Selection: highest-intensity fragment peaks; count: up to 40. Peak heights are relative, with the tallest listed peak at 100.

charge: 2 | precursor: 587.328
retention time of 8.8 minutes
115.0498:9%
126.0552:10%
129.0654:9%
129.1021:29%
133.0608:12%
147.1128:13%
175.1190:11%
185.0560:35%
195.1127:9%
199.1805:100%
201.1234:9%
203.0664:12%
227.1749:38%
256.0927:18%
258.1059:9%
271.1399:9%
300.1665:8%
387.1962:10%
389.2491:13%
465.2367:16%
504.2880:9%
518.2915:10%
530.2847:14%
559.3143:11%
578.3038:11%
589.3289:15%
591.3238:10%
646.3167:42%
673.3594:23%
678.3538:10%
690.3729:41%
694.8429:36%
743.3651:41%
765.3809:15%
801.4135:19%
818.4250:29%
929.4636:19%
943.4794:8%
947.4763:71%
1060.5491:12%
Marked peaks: 147.1128 y1, 389.2491 y2, 518.2915 y3, 589.3289 y4, 690.3729 y5, 947.4763 y7, 227.1749 b2, 129.1021 y1-H2O, 801.4135 y6-NH3, 929.4636 y7-H2O, 465.2367 y7-H2O^2+, 199.1805 a2, 258.1059 internal EQ
Rank 1: LIEQTAEK[GG]K
Confidence: confident
Chemical formula: C50H88N14O18 | Calculated monoisotopic mass: 1172.6401 Da | Intensity explained: 48% | Backbone bonds with an ion: 6 of 8 | Source protein: Protein FREE1 (FREE1, Q9ASS2) | Order not shown by the fragments: E3-Q4

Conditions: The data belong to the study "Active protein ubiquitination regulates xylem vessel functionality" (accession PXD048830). The sample comes from Arabidopsis thaliana. Recorded for this sample: material: seedling; treatment: dexamethasone (DEX); dose: 10 uM; time: 6 h; medium: Murashige and Skoog medium; extract: ubiquitin remnant (K-ε-GG) peptide immunoprecipitation. Enzymatic digestion was performed using trypsin. MS/MS on Q Exactive Plus, fragmentation by HCD.